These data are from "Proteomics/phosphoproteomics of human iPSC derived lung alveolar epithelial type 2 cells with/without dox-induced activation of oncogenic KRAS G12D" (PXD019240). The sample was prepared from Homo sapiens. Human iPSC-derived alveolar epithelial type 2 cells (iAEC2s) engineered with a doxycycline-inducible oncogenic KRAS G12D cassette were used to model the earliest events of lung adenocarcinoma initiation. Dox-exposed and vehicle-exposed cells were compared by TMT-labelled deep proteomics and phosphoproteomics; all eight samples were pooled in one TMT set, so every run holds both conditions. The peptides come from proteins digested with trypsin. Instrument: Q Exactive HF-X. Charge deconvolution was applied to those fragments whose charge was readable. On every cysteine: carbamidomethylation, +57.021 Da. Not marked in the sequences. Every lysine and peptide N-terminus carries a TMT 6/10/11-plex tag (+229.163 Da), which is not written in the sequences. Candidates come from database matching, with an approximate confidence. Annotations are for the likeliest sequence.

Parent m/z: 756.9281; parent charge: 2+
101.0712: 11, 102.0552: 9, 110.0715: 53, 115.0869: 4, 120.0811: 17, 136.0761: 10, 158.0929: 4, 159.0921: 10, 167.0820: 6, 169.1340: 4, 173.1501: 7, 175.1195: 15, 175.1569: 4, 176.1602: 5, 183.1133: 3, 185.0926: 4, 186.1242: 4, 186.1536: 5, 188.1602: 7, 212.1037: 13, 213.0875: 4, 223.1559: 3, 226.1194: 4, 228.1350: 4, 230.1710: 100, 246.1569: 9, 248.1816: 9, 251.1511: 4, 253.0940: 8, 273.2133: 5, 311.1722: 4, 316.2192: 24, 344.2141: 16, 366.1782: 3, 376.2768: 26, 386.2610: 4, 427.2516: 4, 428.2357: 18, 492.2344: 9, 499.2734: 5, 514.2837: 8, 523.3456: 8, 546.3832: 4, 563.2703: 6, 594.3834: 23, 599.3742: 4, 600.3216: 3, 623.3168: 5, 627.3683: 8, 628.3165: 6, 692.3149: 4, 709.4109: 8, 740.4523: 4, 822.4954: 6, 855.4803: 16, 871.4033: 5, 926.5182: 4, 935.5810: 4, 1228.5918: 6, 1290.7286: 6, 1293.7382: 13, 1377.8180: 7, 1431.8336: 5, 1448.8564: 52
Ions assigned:
120.0811 imm. F
230.1710 intact tag
316.2192 a1
344.2141 b1
376.2768 y1
427.2516 b2-CH4SO
514.2837 b3-CH4SO
523.3456 y2
594.3834 y3
627.3683 b4-CH4SO
709.4109 y4
740.4523 b5-CH4SO
822.4954 y5
855.4803 b6-CH4SO
926.5182 b7-CH4SO
935.5810 y6
ID: NM[Oxidation]SIIDAFK
Conf.: confident
Other candidates: none
Mods: oxidation on M2 | Theoretical neutral mass: 1511.8423 Da | Error: -0.5 ppm | Explained intensity: 41% | Bond coverage: 7 of 8 | Protein: Double-strand break repair protein MRE11 (MRE11, P49959) | Taxon: Homo sapiens | Precursor neutral mass: 1511.842 Da | Stretches of unproven order: M2-S3